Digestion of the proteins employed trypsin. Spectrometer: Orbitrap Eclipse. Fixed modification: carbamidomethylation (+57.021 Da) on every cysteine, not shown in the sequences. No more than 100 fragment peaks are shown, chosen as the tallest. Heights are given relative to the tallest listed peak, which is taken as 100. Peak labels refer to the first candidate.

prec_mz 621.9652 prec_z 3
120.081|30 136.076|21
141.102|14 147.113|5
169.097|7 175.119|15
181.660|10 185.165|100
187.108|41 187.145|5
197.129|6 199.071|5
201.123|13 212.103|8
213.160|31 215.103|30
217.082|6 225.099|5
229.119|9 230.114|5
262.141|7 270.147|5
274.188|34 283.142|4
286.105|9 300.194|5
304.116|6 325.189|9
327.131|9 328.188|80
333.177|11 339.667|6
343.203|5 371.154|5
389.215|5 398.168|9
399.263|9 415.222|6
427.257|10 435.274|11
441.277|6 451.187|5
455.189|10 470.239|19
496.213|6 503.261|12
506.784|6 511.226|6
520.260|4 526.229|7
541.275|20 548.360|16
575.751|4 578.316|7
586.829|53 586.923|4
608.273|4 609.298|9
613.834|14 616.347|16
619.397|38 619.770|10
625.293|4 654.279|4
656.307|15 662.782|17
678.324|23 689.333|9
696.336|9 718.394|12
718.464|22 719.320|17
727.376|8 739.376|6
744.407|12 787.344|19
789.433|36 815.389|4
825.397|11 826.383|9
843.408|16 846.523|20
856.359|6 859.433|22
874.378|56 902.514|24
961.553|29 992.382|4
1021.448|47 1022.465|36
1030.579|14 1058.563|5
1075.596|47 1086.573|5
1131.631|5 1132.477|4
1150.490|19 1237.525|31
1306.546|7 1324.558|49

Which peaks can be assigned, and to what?
y1 +K 147.113 | y2 +D 262.141 | y3 +A 333.177 | y4 +H 470.239 | y5 +A 541.275 | y6 +D 656.307 | y7 +M 787.344 | y8 +S 874.378 | y9 +F 1021.448 | y9^2 511.226 | y10 +E 1150.490 | y10^2 575.751 | y11 +S 1237.525 | y12 +S 1324.558 | y12^2 662.782 | y13^2 +I 719.320 | y15^2 +DV 826.383 | b2 +VL 213.160 | b3 +D 328.188 | b4 +V 427.257 | y8-H2O 856.359 | y10-H2O 1132.477 | y12-H2O 1306.546 | a2 185.165 | a3 300.194 | a4 399.263 | internal-SSE-H2O 286.105 | internal-SSE 304.116 | internal-DVIS 415.222 | internal-SSEF 451.187 | F immonium 120.081

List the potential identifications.
VLDVISSEFSMDAHADK
Chance of being right: 0.99
Likely also present: APNDQVALFLR/2 at m/z 622.34, with b2 169.097 | y1 175.119 | b3 283.142 | b4 398.168 | y3 435.274 | b5 526.229 | y4 548.360 | y5 619.397 | b6 625.293 | b7 696.336 | y6 718.464 | y7 846.523 | y8 961.553 | y9 1075.596